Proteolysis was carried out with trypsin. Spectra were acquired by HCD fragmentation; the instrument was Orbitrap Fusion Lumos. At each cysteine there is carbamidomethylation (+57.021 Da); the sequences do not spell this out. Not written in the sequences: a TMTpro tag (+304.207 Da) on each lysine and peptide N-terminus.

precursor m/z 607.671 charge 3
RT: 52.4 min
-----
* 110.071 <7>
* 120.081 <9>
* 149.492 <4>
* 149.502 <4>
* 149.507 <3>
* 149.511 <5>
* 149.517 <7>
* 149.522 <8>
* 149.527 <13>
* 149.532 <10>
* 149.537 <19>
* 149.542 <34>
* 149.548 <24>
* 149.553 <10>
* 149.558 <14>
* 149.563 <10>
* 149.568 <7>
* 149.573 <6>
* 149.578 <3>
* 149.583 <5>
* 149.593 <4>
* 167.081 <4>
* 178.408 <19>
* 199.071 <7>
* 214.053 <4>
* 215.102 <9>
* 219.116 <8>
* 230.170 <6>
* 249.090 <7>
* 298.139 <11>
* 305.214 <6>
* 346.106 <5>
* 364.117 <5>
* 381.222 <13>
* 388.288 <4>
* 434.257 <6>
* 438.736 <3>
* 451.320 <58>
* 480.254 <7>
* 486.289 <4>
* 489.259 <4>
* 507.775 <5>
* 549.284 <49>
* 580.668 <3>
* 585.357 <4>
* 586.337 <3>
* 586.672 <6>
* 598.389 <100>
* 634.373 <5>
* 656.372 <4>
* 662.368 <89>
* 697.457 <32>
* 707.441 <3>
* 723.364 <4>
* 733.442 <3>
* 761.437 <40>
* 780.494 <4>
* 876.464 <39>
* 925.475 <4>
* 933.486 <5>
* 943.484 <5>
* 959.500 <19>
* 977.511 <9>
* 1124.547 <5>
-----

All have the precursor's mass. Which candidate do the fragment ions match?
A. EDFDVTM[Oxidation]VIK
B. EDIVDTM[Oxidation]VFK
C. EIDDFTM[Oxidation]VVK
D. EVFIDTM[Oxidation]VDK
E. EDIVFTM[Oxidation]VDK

EDIVDTM[Oxidation]VFK, choice B. Tally of matched b and y ions: 3 for A, 10 for B, 3 for C, 2 for D and 5 for E.

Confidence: 99%
Identified fragments:
F immonium: 120.081
internal-VD: 215.102
internal-TM[Oxidation]: 249.090
whole tag: 305.214
internal-DTM[Oxidation]-H2O: 346.106
internal-DTM[Oxidation]: 364.117
b1: 434.257
y1: 451.320
b2: 549.284
precursor-CH4SO+++: 586.337
precursor-CH4SO+++ M+1: 586.672
y2: 598.389
a3: 634.373
b3: 662.368
y3: 697.457
a4: 733.442
b4: 761.437
y4-CH4SO: 780.494
b5: 876.464
b6-H2O: 959.500
b6: 977.511
b7: 1124.547